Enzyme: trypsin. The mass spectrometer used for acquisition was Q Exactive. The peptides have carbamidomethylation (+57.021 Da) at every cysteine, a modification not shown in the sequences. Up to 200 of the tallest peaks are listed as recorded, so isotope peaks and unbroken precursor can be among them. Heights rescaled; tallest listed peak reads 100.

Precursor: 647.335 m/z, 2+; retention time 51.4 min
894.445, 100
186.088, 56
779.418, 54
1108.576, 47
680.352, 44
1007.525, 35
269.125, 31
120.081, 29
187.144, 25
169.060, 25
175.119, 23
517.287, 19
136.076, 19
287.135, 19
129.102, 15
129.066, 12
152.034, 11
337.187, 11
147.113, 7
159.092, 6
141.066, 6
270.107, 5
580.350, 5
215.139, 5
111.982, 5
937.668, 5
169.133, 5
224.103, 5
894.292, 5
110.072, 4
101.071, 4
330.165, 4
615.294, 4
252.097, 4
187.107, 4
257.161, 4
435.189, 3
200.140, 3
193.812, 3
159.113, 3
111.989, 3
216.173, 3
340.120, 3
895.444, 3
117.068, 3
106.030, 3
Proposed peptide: GQTIDVYGWVR [confident]
PTMs: none
Precursor neutral mass: 1292.655 Da
Residues whose order the peaks leave open: G1-Q2, G8-V10
Fragment annotation:
| m/z | ion |
|---|---|
| 175.119 | y1 |
| 517.287 | y4 |
| 680.352 | y5 |
| 779.418 | y6 |
| 894.445 | y7 |
| 1007.525 | y8 |
| 1108.576 | y9 |
| 186.088 | b2 |
| 287.135 | b3 |
| 257.161 | y2-NH3 |
| 169.060 | b2-NH3 |
| 269.125 | b3-H2O |
| 270.107 | b3-NH3 |
| 187.144 | int. TI-CO |
| 215.139 | int. TI |
| 330.165 | int. TID |
| 435.189 | int. DVYG |
| 101.071 | Q immonium |
| 136.076 | Y immonium |
| 159.092 | W immonium |
| 895.444 | y7 iso1 |